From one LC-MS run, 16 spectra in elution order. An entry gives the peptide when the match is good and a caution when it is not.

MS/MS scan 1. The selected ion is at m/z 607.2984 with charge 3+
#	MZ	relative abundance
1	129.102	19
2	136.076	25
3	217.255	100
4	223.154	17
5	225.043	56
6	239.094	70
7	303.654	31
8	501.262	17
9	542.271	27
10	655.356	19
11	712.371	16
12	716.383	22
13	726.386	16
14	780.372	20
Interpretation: HLYQLANEAPNQFM[Oxidation]K
Probability: 90%
Competing matches: nothing close
Bond coverage: 4 of 14
Order taken from the database: H1-Q4, N7-A9, P10-K15
Peak identities: 780.372 -> y6; 542.271 -> b4; 655.356 -> b5; 726.386 -> b6; 129.102 -> y1-H2O; 223.154 -> a2; 136.076 -> immonium Y

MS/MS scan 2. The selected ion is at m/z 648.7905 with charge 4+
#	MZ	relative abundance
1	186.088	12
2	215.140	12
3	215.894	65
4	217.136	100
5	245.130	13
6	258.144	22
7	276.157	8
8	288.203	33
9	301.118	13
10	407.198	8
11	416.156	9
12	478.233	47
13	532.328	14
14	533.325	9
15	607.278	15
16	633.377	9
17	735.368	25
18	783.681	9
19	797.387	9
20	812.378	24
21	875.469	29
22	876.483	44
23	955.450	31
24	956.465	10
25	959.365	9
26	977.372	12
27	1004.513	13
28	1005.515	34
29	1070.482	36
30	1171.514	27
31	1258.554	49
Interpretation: LMGQDYHSGMTLSTDGYKEAMEK
Probability: 90%
Competing matches: nothing close
Bond coverage: 10 of 22
Order taken from the database: L1-M2, G3-L12, G16-Y17, E22-K23
Peak identities: 276.157 -> y2; 407.198 -> y3; 478.233 -> y4; 607.278 -> y5; 735.368 -> y6; 955.450 -> y8; 1070.482 -> y9; 1171.514 -> y10; 1258.554 -> y11; 245.130 -> b2; 258.144 -> y2-H2O; 217.136 -> a2; 186.088 -> GQ internal; 215.140 -> TL internal; 416.156 -> DYH internal

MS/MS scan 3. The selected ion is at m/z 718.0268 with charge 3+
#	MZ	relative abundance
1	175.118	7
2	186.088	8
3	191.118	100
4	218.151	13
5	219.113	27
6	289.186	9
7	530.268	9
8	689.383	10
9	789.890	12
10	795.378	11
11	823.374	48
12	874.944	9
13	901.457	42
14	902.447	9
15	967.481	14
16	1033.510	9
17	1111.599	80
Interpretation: AFGGAGIDASGHPLPDDTLAAAK
Probability: 90%
Competing matches: nothing close
Bond coverage: 8 of 22
Order taken from the database: A1-F2, G3-A5, G6-I7, D8-H12, P13-L14, P15-D16, D17-A20, A22-K23
Peak identities: 218.151 -> y2; 289.186 -> y3; 689.383 -> y7; 901.457 -> y9; 1111.599 -> y11; 789.890 -> y16 2+; 874.944 -> y18 2+; 967.481 -> y21 2+; 219.113 -> b2; 191.118 -> a2; 186.088 -> GGA internal

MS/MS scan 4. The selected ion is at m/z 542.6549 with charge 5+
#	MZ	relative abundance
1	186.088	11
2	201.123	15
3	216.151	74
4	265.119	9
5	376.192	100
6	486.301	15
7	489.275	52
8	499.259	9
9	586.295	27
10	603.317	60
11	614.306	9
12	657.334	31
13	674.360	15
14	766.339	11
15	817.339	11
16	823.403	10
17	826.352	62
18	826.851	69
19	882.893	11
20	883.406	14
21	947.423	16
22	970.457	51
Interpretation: YEDYHHVKYTDEAIEAAANLSNR
Probability: 90%
Competing matches: nothing close
Bond coverage: 6 of 22
Order taken from the database: Y1-A13, E15-A17, S21-R23
Peak identities: 376.192 -> y3; 489.275 -> y4; 603.317 -> y5; 674.360 -> y6; 826.352 -> b13 2+; 882.893 -> b14 2+; 586.295 -> y5-NH3; 657.334 -> y6-NH3; 817.339 -> b13-H2O 2+; 265.119 -> a2; 186.088 -> AN internal; 201.123 -> LS internal; 826.851 -> b13 2+ iso1

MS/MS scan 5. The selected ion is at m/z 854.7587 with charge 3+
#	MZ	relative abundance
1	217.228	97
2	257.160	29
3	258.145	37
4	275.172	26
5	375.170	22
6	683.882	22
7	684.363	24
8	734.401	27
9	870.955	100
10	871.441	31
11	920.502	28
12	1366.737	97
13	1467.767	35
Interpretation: SATSNDFVC[Carbamidomethyl]LTPGIRPAGSAIGDQK
Probability: 60%
Competing matches: other 40%
Peak identities: 275.172 -> y2; 1366.737 -> y14; 683.882 -> y14 2+; 1467.767 -> y15; 734.401 -> y15 2+; 870.955 -> y17 2+; 920.502 -> y18 2+; 257.160 -> y2-H2O; 258.145 -> y2-NH3; 375.170 -> C[Carbamidomethyl]LT internal

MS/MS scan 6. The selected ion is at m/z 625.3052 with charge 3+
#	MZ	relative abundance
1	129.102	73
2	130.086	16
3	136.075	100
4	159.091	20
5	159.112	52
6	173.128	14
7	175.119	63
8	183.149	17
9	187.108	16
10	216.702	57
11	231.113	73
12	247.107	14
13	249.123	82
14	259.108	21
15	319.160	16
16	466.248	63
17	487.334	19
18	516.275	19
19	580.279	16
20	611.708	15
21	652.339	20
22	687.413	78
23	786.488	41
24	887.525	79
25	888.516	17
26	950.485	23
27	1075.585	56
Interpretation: EFEYTEGMTVAEIAKR
Probability: 90%
Competing matches: nothing close
Bond coverage: 6 of 15
Order taken from the database: E1-E6, G7-M8, A11-E12, I13-K15
Peak identities: 175.119 -> y1; 487.334 -> y4; 687.413 -> y6; 786.488 -> y7; 887.525 -> y8; 1075.585 -> y10; 259.108 -> b2-H2O; 249.123 -> a2; 136.075 -> immonium Y

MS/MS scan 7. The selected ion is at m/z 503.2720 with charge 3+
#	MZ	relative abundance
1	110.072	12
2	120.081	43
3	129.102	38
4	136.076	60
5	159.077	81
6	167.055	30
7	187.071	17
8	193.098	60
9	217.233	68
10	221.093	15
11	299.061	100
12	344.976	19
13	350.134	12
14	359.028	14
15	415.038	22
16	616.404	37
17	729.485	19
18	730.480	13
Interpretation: unknown

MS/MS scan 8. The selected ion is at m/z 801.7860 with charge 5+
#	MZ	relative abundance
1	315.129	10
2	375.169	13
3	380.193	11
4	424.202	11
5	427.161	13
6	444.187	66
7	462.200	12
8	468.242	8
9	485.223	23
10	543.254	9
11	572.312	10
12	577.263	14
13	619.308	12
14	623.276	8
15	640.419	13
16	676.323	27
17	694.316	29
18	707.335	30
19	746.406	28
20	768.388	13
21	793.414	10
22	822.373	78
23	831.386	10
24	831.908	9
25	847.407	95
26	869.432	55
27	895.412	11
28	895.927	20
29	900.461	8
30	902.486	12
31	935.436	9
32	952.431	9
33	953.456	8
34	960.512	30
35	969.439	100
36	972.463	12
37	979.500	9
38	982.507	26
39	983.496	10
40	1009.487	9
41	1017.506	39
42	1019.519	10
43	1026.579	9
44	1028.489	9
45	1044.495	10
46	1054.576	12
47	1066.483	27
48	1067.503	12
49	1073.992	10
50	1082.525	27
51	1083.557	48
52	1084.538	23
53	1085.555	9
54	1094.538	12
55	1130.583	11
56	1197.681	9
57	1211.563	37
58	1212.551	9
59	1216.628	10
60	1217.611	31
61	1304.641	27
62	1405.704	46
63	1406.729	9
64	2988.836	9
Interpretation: ELHENAQFIEMSGAGLIESHPHDVQITNEAPNYSVQ
Probability: 60%
Competing matches: other 40%
Peak identities: 707.335 -> y6; 380.193 -> b3; 623.276 -> b5; 694.316 -> b6; 822.373 -> b7; 969.439 -> b8; 485.223 -> b8 2+; 1082.525 -> b9; 1211.563 -> b10; 1073.992 -> y19-H2O 2+; 315.129 -> ENA internal; 375.169 -> PNY internal; 462.200 -> PNYS internal

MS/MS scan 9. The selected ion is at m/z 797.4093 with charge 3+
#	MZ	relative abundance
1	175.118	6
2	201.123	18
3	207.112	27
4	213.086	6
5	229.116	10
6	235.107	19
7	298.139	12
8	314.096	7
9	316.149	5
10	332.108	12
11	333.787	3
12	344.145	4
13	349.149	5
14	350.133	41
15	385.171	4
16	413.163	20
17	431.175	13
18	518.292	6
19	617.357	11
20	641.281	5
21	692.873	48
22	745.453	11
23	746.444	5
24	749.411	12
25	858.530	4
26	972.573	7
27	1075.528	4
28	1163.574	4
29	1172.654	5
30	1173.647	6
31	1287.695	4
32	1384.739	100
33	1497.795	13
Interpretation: unknown

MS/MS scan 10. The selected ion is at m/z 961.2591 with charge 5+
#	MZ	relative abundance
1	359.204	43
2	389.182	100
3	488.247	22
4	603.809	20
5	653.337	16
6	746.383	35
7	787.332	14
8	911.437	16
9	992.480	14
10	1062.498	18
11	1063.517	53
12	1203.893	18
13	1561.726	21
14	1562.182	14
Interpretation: no reliable match

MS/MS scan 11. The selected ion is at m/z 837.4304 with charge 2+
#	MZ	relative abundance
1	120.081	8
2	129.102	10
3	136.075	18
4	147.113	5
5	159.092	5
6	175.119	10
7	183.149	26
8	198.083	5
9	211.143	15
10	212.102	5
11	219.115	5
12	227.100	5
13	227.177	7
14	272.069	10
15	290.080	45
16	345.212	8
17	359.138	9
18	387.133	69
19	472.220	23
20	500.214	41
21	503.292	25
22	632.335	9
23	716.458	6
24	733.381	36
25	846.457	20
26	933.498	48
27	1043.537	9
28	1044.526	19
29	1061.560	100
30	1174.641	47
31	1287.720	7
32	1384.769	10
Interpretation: unassigned

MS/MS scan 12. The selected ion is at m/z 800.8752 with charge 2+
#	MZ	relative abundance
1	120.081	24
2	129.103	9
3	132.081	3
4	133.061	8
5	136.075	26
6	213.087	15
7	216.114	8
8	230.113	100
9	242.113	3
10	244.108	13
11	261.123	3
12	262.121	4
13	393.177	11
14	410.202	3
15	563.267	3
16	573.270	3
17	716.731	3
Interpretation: GWFNPGSVSYIYPN
Probability: 90%
Competing matches: nothing close
Bond coverage: 4 of 13
Order taken from the database: G1-W2, F3-I11
Peak identities: 133.061 -> y1; 230.113 -> y2; 393.177 -> y3; 244.108 -> b2; 213.087 -> y2-NH3; 216.114 -> a2; 242.113 -> PGS internal; 261.123 -> YP internal; 120.081 -> immonium F; 136.075 -> immonium Y

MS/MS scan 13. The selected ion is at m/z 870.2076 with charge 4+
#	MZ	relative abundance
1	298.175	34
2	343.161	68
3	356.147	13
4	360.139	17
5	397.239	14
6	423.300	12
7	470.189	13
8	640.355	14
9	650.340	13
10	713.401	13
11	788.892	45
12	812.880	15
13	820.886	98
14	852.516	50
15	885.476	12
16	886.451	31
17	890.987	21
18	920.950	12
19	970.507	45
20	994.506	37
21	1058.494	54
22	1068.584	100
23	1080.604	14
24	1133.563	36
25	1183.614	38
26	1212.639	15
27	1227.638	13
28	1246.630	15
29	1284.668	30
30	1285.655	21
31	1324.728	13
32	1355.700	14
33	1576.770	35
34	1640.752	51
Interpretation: TAKPVILEPMMLVTITVPEENLGDVM[Oxidation]GHVTAR
Probability: 90%
Competing matches: nothing close
Bond coverage: 9 of 31
Order taken from the database: T1-V5, I6-E8, P9-M10, M11-L12, V13-I15, T16-V17, P18-L22, G23-D24, V25-M26, G27-R32
Peak identities: 640.355 -> y6; 886.451 -> y8; 1058.494 -> y10; 1640.752 -> y15; 820.886 -> y15 2+; 920.950 -> y17 2+; 994.506 -> y27 3+; 852.516 -> b8; 1080.604 -> b10; 1324.728 -> b12; 1576.770 -> y15-CH4SO; 788.892 -> y15-CH4SO 2+; 298.175 -> TVP internal; 360.139 -> PMM internal; 470.189 -> PEEN internal

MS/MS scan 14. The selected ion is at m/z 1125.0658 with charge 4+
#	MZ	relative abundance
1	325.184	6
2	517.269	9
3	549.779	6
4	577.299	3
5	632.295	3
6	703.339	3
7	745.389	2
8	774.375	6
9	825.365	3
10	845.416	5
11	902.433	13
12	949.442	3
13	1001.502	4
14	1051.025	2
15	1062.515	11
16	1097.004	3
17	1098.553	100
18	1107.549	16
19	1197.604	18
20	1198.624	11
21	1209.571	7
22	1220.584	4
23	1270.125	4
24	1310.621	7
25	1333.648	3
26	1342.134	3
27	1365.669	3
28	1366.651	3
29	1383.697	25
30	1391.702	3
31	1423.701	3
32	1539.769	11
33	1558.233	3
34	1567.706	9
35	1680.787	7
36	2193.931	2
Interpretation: unidentified

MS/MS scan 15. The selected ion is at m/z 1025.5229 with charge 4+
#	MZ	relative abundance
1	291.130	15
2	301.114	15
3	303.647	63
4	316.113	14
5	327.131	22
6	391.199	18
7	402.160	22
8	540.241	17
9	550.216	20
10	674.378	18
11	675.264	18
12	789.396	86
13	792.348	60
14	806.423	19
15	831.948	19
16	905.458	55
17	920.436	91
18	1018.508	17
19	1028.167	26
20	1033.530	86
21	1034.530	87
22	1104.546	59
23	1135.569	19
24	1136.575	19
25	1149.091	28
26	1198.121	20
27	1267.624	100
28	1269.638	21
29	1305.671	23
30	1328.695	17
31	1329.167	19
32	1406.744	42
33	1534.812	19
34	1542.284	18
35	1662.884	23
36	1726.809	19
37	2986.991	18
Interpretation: TDGQYQVIIGPGDVNFVYDEIIKQTGLTEVSTDDLKK
Probability: 90%
Competing matches: nothing close
Bond coverage: 12 of 36
Order taken from the database: T1-Q4, Y5-V7, G10-V14, N15-F16, V17-I22, G26-L27, E29-V30, S31-K37
Peak identities: 806.423 -> y7; 1034.530 -> y9; 1135.569 -> y10; 1305.671 -> y12; 1406.744 -> y13; 1534.812 -> y14; 1662.884 -> y15; 831.948 -> y15 2+; 1198.121 -> y21 2+; 1328.695 -> y23 2+; 402.160 -> b4; 792.348 -> b7; 1018.508 -> b9; 789.396 -> y7-NH3; 675.264 -> b6-H2O; 301.114 -> DGQ internal; 327.131 -> GPGD internal; 1136.575 -> y10 iso1

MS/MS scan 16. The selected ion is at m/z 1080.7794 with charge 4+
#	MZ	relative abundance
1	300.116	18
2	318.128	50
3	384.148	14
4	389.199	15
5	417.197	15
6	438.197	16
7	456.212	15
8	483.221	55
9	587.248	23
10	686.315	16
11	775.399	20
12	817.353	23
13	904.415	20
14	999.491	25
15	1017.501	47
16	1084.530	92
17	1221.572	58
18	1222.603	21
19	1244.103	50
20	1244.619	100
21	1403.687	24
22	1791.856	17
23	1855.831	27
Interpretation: no reliable match

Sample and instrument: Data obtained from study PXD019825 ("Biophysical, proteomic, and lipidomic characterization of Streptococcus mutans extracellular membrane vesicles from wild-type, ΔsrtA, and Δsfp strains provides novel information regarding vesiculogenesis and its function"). This one is from Streptococcus mutans serotype C. Sample details: material: cytoplasmic membrane; medium: Terleckyj defined medium; genotype: sfp deletion. Protease: trypsin. MS instrument: Q Exactive HF.